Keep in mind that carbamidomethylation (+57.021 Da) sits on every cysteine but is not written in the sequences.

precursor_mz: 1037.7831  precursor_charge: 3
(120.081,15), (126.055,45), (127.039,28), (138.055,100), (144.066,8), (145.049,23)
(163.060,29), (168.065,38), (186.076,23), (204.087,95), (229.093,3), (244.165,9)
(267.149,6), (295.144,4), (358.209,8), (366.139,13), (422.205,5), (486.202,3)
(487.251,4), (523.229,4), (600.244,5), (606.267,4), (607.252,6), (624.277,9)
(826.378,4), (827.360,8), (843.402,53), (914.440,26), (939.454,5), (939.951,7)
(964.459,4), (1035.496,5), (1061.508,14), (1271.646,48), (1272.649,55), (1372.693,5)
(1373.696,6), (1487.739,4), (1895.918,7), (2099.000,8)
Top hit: not identified

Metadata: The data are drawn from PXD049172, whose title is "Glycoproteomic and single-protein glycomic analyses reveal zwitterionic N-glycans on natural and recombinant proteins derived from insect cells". The study covers Spodoptera frugiperda and Trichoplusia ni. Experimental condition: strain: Sf9; material: whole cell lysate; medium: IPL-41 medium without additives; time: 4 days; extract: tryptic glycopeptides, IP-HILIC enriched; fraction: IP-HILIC fraction 35. Proteins were proteolysed with trypsin. MS/MS acquired on Orbitrap Exploris 480.